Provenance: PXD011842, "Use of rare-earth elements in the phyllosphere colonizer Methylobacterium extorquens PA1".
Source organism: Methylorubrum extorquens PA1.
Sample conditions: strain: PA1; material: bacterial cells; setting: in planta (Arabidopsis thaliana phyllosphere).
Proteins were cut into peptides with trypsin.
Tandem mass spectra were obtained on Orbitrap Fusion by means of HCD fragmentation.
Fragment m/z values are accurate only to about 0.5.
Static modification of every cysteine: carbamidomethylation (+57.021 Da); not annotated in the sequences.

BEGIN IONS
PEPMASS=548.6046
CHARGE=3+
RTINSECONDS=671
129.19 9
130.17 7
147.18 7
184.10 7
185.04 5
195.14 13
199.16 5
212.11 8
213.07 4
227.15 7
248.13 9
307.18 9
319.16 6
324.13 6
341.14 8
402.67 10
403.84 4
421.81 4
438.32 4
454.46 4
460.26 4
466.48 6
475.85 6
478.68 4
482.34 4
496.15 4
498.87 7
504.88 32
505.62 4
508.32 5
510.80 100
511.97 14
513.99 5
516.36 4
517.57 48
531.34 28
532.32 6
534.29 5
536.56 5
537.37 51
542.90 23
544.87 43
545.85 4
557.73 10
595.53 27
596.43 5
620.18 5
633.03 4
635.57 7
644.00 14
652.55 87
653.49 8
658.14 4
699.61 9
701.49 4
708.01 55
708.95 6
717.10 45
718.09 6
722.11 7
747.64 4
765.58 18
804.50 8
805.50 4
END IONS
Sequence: NPENTGRAPSATEATK
Match probability: 99%
Modified residues: none
Precursor error: +0.5 ppm
Bonds covered: 11 of 15
Neutral mass: 1642.792 Da
Order not shown by the fragments: R7-A8, P9-S10, A11-E13
Ions assigned:
129.19,y1-H2O
147.18,y1
184.10,a2
195.14,b2-NH3
212.11,b2
248.13,y2
307.18,b6++
319.16,y3
324.13,b3-NH3
341.14,b3
402.67,y8++
510.80,y15+++
516.36,y10++
531.34,y5-H2O
542.90,p-H2O+++
544.87,y11++
595.53,y12++
620.18,y6
652.55,y13++
708.01,y14-H2O++
717.10,y14++
765.58,y15++
804.50,y8
805.50,y8 isotope